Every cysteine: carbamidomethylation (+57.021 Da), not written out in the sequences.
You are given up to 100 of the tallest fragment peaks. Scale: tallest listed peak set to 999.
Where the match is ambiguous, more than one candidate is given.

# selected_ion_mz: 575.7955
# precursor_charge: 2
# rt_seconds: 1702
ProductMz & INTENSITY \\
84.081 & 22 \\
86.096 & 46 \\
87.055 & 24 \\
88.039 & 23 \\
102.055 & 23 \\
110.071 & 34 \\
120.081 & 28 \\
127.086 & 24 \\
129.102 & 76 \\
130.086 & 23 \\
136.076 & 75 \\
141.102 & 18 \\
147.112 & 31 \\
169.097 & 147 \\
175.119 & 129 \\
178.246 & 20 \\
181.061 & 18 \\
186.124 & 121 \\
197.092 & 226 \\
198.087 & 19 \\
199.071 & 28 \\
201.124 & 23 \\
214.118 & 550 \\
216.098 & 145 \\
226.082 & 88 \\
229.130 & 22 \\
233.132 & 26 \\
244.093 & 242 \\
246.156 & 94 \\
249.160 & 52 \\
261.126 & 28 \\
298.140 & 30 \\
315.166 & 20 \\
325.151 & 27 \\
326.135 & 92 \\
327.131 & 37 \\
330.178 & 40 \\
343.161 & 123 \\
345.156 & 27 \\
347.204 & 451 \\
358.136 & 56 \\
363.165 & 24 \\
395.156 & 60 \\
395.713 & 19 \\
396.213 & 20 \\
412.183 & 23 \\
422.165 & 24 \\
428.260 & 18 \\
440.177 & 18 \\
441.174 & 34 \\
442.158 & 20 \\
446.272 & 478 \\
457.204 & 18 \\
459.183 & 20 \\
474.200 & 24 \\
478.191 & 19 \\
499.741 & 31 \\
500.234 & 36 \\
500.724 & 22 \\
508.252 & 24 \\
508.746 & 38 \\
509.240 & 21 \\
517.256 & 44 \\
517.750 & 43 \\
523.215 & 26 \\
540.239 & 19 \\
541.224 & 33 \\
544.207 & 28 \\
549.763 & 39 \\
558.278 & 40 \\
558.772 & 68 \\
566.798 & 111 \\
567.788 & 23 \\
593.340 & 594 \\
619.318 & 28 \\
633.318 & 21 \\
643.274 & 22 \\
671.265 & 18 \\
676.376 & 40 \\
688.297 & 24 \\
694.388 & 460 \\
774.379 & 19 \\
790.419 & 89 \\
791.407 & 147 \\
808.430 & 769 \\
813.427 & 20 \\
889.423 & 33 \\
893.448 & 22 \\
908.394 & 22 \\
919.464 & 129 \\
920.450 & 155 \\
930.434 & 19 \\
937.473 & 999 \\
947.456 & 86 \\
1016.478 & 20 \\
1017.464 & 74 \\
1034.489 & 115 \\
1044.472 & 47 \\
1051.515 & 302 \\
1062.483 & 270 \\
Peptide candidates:
1. VNENTFVTAR (0.99)
Elemental formula: C49H79N15O17
Stretches of unproven order: none
Peak assignments:
87.055  immonium N
102.055  immonium E
120.081  immonium F
175.119  y1
186.124  a2
197.092  b2-NH3
198.087  internal NT-H2O
201.124  internal VT
214.118  b2
216.098  internal NT
226.082  internal NE-H2O
229.130  y2-NH3
244.093  internal NE
246.156  y2
315.166  a3
325.151  b3-H2O
326.135  b3-NH3
330.178  y3-NH3
343.161  b3
345.156  internal NTF-H2O
347.204  y3
358.136  internal NEN
363.165  internal NTF
395.713  y7-H2O^2
396.213  y7-H2O^2 M+1
428.260  y4-H2O
440.177  b4-NH3
446.272  y4
457.204  b4
459.183  internal NENT
517.256  y9-H2O^2
517.750  y9-NH3^2
540.239  b5-H2O
541.224  b5-NH3
593.340  y5
676.376  y6-H2O
688.297  b6-NH3
694.388  y6
790.419  y7-H2O
791.407  y7-NH3
808.430  y7
919.464  y8-H2O
920.450  y8-NH3
937.473  y8
1034.489  y9-NH3
1051.515  y9

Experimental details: Species: Prevotella intermedia ATCC 25611 = DSM 20706. The digestion used trypsin. The measurements were made on Orbitrap Fusion Lumos.